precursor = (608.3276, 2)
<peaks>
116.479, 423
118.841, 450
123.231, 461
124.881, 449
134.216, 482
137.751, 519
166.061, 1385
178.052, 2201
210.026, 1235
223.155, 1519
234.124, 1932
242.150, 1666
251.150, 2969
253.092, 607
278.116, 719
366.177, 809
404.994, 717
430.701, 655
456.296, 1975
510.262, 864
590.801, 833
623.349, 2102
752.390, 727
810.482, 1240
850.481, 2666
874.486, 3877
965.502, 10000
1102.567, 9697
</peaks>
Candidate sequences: {"LHDNILSTFR": "confident"}
Modifications: none
Molecular formula: C54H86N16O16
Matched intensity: 59%
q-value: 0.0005
Order taken from the database: N4-I5, S7-R10
Ion assignments: 965.502: y8+ | 1102.567: y9+ | 251.150: b2+ | 850.481: y7+ | 623.349: y5+ | 223.155: a2+ | 510.262: y4+ | 366.177: b3+ | 253.092: internal-HD

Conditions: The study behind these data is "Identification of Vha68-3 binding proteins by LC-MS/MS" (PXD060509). Organism: Drosophila melanogaster. HA-tag immunoprecipitation from transfected S2 cells; SDS-PAGE, in-gel trypsin digestion, StageTip desalting; Easy-nLC 1200 C18 nanoLC, Orbitrap Fusion Lumos DDA with HCD; label-free quantification. Protease: trypsin. The mass spectrometer was Orbitrap Fusion Lumos. These are deconvoluted peaks, so an ion of higher charge, the precursor included, can appear at its 1+ m/z.